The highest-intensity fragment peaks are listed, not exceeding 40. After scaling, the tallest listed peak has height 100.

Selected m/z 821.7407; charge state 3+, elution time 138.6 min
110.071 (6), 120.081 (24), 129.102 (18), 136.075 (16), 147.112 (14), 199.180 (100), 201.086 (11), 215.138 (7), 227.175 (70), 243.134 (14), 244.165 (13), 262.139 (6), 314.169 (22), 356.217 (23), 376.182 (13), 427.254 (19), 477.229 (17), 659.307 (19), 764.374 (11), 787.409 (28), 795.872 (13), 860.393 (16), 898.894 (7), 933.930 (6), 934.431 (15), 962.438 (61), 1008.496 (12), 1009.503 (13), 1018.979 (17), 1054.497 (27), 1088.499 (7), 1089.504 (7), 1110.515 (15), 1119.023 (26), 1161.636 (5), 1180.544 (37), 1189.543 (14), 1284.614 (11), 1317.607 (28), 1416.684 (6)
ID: LLEALGFESSVHGDLMSSLTGGDK (near certain)
PTMs: none
Mass error: +0.1 ppm
Backbone bonds with an ion: 16 of 23
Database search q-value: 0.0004
Observed mass: 2462.200 Da
Matched peaks: y1 at 147.112; y2 at 262.139; y4 at 376.182; y5 at 477.229; y8 at 764.374; y10 at 1008.496; y12 at 1180.544; y13 at 1317.607; y13^2 at 659.307; y14 at 1416.684; y16^2 at 795.872; y17^2 at 860.393; y18^2 at 933.930; y19^2 at 962.438; y20^2 at 1018.979; y21^2 at 1054.497; y22^2 at 1119.023; b2 at 227.175; b3 at 356.217; b4 at 427.254; y1-H2O at 129.102; y22-NH3^2 at 1110.515; a2 at 199.180; int. EA at 201.086; int. LT at 215.138; int. LE at 243.134; int. LEA at 314.169; immonium H at 110.071; immonium F at 120.081; y10+i at 1009.503

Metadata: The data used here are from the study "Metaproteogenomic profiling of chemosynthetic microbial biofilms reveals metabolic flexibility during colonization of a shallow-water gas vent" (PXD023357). Conditions of this sample: organism: microbial mat metagenome (Epsilon- and Gammaproteobacteria); material: filamentous microbial biofilm; setting: shallow-water marine gas vent, about 3 m depth; extract: total protein, Laemmli buffer and urea, in-gel trypsin digest; method: label-free nanoLC-MS/MS, C18, Q Exactive HF, data-dependent acquisition. Proteins were proteolysed with trypsin.